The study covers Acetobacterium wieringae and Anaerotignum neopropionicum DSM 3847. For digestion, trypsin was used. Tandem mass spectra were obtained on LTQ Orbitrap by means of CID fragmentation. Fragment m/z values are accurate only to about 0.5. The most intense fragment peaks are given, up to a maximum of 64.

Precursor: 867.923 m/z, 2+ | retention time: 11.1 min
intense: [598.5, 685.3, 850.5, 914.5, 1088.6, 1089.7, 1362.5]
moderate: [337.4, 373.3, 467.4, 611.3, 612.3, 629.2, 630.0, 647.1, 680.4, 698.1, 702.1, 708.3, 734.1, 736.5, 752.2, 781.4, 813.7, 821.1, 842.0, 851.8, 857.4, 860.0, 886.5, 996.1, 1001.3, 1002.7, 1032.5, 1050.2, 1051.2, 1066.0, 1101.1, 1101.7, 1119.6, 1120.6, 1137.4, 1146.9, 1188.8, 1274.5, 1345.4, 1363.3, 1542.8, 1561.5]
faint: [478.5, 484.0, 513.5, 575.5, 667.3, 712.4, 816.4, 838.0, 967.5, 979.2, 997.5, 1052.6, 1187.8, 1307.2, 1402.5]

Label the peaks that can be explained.
y3+ 373.3 | y5+ 598.5 | y6+ 685.3 | y8+ 914.5 | y9+ 1001.3 | y10+ 1088.6 | y12+ 1274.5 | y13+ 1402.5 | y13++ 702.1 | b7+ 647.1 | b8+ 734.1 | b9+ 821.1 | b11+ 1050.2 | b12+ 1137.4 | b14+ 1362.5 | y6-H2O+ 667.3 | y14-H2O++ 736.5 | b7-H2O+ 629.2 | b11-H2O+ 1032.5 | b12-H2O+ 1119.6 | b14-NH3+ 1345.4 | b11+ M+1 1051.2 | y10+ M+1 1089.7 | b12-H2O+ M+1 1120.6

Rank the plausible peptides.
SASSQSVSSTQSPQPTR, probability 99%

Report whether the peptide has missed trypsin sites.
None.

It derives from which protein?
Zinc ribbon domain-containing protein (FXB42_00770, A0A5D0WVN0, Acetobacterium wieringae), residues 30 to 46 (shared; other genes: 2).